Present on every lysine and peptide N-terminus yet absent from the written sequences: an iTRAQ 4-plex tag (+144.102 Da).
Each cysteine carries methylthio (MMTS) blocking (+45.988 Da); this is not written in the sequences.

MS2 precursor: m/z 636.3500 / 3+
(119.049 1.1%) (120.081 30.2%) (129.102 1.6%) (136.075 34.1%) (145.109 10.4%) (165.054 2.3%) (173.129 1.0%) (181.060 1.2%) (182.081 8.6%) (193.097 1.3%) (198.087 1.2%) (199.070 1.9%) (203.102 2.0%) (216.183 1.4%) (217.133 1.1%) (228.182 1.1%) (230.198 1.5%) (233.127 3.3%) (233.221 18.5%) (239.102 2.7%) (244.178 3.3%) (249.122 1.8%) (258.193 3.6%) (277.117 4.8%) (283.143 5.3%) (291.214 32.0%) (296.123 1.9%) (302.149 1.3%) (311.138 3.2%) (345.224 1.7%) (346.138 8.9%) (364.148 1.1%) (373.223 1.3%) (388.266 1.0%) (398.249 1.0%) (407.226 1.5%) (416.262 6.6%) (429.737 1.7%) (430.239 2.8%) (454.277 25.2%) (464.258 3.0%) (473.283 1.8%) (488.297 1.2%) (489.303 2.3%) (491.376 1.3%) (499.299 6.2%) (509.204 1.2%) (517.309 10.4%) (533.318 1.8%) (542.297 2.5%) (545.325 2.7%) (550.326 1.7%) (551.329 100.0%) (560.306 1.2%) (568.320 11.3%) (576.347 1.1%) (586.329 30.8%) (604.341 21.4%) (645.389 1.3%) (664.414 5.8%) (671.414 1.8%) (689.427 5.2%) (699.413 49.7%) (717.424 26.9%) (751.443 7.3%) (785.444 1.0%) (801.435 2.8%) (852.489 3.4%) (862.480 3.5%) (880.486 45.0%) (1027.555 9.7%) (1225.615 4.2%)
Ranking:
  ISATSIYFESLPYK - 99%
Mods: only the fixed ones | Formula: C85[13C]6H139N17[15N]2O25 | Mass error: -2.6 ppm | Share of listed intensity explained: 83% | Measured neutral mass: 1906.028 Da
Peak annotations: 551.329 (y3), 699.413 (b6-H2O), 880.486 (b7), 136.075 (imm(Y)), 291.214 (y1), 586.329 (b5-H2O), 120.081 (imm(F)), 717.424 (b6), 454.277 (y2), 604.341 (b5), 517.309 (b4), 145.109 (whole tag), 1027.555 (b8), 346.138 (int(FES-H2O)), 751.443 (y5), 416.262 (b3), 499.299 (b4-H2O), 664.414 (y4), 283.143 (int(YF-CO)), 689.427 (a6), 277.117 (int(FE)), 1225.615 (b10-H2O), 258.193 (b1), 862.480 (b7-H2O), 852.489 (a7), 311.138 (int(YF)), 533.318 (y3-H2O), 249.122 (int(FE-CO)), 345.224 (b2), 230.198 (a1), 576.347 (a5), 364.148 (int(FES)), 388.266 (a3), 398.249 (b3-H2O)

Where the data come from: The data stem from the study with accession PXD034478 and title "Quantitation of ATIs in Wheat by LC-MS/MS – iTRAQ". Species listed for the study: Triticum aestivum and Triticum turgidum subsp. durum. The sample: material: wholemeal flour (grain); extract: total extractable protein (50% 1-propanol, Tris-HCl, DTT), tryptic peptides; itraq mix: control cultivar (114, 116) and ATI-silenced line (115, 117). enzyme=trypsin. The peptides were measured on Q Exactive HF.